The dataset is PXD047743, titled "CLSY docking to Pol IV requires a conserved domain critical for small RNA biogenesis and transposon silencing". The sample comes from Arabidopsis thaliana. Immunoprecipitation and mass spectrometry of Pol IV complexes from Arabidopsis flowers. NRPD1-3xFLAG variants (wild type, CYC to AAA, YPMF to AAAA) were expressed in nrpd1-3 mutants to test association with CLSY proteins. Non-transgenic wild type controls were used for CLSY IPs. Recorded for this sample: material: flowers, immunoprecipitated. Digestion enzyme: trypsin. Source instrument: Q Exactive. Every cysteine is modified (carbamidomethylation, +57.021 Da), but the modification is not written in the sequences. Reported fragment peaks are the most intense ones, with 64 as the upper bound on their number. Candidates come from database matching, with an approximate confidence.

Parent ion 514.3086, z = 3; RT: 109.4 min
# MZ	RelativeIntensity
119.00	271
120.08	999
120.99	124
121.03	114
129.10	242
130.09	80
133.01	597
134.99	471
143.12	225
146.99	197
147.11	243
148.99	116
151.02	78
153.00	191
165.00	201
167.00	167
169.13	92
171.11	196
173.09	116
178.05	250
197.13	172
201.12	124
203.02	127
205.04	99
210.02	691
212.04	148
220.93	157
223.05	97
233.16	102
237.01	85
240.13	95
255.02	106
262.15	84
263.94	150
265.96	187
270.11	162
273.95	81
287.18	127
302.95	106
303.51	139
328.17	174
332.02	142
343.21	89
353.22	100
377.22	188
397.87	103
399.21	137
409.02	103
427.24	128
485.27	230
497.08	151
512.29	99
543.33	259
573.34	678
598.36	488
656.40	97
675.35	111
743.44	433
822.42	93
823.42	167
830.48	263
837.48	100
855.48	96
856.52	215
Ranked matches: {"KQDILIGSIPVMVK": "very strong"}
Chemical formula: C70H125N17O19S
Theoretical neutral mass: 1539.9058 Da
Measured neutral mass: 1539.904 Da
Order not shown by the fragments: K1-I4, G7-I9, P10-V11, M12-V13
Peak assignments: 120.08 b2-H2O++; 129.10 y1-H2O; 130.09 y1-NH3; 147.11 y1; 240.13 b2-NH3; 287.18 y5++; 328.17 internal PVM; 377.22 y3; 427.24 internal PVMV; 485.27 b4; 573.34 y5; 598.36 b5; 830.48 y8; 837.48 b8-H2O